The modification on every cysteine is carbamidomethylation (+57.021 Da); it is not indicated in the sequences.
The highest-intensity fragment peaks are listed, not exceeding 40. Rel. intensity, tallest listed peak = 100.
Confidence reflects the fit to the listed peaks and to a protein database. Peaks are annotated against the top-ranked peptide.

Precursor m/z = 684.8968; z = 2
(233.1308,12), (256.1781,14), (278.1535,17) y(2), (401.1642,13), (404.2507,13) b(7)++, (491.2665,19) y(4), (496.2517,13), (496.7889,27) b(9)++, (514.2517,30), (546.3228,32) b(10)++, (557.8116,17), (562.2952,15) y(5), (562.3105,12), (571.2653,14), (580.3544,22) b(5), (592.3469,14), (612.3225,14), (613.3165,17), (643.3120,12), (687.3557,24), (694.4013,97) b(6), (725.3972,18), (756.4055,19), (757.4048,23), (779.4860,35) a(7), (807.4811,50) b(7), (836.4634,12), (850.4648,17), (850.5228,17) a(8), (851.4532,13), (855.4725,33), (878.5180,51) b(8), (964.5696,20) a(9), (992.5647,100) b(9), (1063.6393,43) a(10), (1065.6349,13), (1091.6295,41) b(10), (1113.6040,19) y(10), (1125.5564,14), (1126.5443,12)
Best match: [Formyl]-VKPNINLANVMK, leaning
Measured neutral mass: 1367.779 Da

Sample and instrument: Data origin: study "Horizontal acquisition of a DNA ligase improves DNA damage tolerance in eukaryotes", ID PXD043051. The sample comes from Adineta vaga. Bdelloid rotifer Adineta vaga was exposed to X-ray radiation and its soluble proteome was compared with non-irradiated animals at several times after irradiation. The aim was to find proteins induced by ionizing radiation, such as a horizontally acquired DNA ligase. The sample: material: whole animal soluble protein extract. Protease used: trypsin. The experiment used timsTOF Pro as its mass spectrometer.